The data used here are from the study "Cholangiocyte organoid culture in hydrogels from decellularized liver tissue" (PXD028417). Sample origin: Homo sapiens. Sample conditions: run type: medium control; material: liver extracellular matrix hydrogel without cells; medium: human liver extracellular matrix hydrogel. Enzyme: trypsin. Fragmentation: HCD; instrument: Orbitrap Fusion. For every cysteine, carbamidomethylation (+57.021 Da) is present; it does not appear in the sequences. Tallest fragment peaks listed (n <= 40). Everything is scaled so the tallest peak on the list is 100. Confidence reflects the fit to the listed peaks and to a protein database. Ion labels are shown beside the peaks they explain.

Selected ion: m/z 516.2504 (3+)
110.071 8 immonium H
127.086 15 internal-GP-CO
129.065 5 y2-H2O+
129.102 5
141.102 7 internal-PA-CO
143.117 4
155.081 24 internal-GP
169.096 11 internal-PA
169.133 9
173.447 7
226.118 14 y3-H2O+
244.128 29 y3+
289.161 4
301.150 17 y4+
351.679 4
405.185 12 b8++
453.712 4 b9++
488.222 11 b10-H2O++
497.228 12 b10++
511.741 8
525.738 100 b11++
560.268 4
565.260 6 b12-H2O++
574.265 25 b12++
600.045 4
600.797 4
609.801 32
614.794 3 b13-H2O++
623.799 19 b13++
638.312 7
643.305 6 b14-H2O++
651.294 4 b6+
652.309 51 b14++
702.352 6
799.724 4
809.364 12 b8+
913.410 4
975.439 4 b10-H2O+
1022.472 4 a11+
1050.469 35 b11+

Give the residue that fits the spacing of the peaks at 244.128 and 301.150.
The peaks are 57.022 apart, matching glycine (G) with residue mass 57.021.

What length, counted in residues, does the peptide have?
The peptide has 17 residues.

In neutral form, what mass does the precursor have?
Computed: 1545.729 Da. Method: (m/z − 1.00728) × 3.

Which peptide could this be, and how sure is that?
* HGNRGETGPSGPVGPAG (prob. 0.99)

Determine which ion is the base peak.
The signal at m/z 525.738 corresponds to b11++, namely the first 11 residues (HGNRGETGPSG), charge 2+.

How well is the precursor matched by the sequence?
From the calculated m/z, 516.2501, an error of +0.6 ppm follows.

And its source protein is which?
Collagen alpha-2(I) chain (COL1A2, P08123), residues 975 to 991.

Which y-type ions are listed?
y3 and y4.